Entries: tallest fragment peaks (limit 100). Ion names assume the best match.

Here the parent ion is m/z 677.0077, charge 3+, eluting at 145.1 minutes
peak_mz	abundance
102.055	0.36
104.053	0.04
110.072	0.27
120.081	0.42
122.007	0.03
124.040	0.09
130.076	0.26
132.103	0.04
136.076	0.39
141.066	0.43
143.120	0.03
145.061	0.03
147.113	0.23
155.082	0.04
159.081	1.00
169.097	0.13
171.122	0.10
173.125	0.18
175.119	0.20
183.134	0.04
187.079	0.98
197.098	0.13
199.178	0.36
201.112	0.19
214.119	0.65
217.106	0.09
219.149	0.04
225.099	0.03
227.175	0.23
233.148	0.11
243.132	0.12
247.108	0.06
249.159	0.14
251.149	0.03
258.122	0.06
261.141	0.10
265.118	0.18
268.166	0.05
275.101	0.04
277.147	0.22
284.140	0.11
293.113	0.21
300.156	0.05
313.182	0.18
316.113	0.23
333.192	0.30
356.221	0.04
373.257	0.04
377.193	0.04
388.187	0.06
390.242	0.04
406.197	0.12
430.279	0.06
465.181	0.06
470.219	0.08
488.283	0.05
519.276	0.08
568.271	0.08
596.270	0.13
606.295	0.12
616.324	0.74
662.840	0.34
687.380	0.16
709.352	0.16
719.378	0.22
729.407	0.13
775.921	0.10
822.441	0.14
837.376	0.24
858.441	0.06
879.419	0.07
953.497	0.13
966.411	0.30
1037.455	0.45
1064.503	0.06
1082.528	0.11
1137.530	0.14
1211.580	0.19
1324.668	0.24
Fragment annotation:
ion	m/z
y1 +K	147.11
y2 +W	333.19
y3 +W	519.28
y4 +P	616.32
y5 +L	729.41
y7 +SH	953.50
y9 +EE	1211.58
y9(2+)	606.30
y10 +L	1324.67
y10(2+)	662.84
y11(2+) +I	719.38
y12(2+) +L	775.92
b3 +GEE	316.11
int(EYL-H2O)	388.19
int(EYL)	406.20
int(PWW)	470.22
immonium E	102.06
immonium H	110.07
immonium Y	136.08
Candidate sequences:
  GEEYLILEESHLPWWK | 0.99
Mods: none
Mass error: +1.0 ppm
Backbone bonds with an ion: 11 of 15
Residues the ladder does not order: G1-E3, S10-H11

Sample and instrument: Organism: Gallus gallus. Conditions of this sample: strain: specific-pathogen-free White Leghorn; material: spleen; time: 4 days post-infection. Proteins were proteolysed with trypsin. Acquisition was done on Q Exactive.